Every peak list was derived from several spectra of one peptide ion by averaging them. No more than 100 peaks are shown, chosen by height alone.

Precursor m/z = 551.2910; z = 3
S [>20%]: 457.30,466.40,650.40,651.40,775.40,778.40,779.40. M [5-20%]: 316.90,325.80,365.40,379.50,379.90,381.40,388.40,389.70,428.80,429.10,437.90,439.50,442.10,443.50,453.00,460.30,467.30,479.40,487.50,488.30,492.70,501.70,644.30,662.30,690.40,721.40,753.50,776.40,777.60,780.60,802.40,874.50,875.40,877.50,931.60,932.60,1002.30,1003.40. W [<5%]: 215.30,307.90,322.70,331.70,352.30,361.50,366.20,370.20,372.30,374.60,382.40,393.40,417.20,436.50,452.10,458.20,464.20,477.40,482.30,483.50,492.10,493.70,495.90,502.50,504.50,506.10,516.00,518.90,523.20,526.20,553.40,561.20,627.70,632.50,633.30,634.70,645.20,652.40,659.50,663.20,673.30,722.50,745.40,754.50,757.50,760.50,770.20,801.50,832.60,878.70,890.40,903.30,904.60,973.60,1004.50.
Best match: RDGTMTLVGAPATPHK [0.99]
Modified residues: none
Formula: C70H118N22O22S
Protein match: Aldehyde reductase YahK (yahK, P75691)
Residues: 260-275
Species: Escherichia coli
Order not shown by the fragments: R1-M5, T13-H15
What each peak is: 325.80 = y6++, 388.40 = b7++, 389.70 = y8++, 437.90 = b8++, 439.50 = y9++, 457.30 = b9-H2O++, 466.40 = b9++, 482.30 = y4+, 492.70 = b10-H2O++, 501.70 = b10++, 553.40 = y5+, 561.20 = b5+, 644.30 = b6-H2O+, 645.20 = b6-H2O+ 13C, 650.40 = y6+, 651.40 = y6+ 13C, 662.30 = b6+, 663.20 = b6+ 13C, 721.40 = y7+, 722.50 = y7+ 13C, 753.50 = b15++, 775.40 = b7+, 776.40 = b7+ 13C, 778.40 = y8+, 779.40 = y8+ 13C, 874.50 = b8+, 875.40 = b8+ 13C, 877.50 = y9+, 931.60 = b9+, 932.60 = b9+ 13C

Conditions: Source organism: Escherichia coli. Fragmentation was done with CID. Expect fragment mass errors of up to 0.5 m/z.